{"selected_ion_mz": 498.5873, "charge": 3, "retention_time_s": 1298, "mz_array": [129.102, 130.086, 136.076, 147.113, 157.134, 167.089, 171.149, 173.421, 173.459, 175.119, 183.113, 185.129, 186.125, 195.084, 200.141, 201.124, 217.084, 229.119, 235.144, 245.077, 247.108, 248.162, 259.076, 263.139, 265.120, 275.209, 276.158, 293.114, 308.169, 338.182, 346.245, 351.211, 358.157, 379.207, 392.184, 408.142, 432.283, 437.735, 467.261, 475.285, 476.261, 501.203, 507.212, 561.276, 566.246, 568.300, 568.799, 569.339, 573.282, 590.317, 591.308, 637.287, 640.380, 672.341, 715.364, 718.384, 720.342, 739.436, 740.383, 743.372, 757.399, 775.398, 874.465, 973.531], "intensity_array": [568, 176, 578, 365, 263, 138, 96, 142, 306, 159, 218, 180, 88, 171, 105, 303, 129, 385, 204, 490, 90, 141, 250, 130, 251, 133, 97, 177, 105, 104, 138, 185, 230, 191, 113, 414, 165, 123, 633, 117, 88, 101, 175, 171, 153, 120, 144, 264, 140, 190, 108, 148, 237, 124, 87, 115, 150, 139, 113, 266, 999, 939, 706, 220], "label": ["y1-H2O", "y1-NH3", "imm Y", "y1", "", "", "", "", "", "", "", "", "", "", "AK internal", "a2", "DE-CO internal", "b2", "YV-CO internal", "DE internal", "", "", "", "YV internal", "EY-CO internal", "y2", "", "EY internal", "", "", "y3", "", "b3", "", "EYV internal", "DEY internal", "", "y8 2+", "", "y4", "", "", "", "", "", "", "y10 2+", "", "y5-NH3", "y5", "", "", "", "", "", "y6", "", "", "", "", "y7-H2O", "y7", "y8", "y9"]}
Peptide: LDEYVVGQDEAKK 99%
Elemental formula: C65H104N16O24
Protein's organism: Fusobacterium nucleatum
Measured neutral mass: 1492.740 Da
Order taken from the database: L1-D2

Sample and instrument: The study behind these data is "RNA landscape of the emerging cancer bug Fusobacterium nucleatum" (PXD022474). Derived from Fusobacterium nucleatum subsp. nucleatum ATCC 23726. Sample details: strain: ATCC 23726. Peptides were generated by digestion with trypsin. Fragmentation: HCD; instrument: Orbitrap Fusion.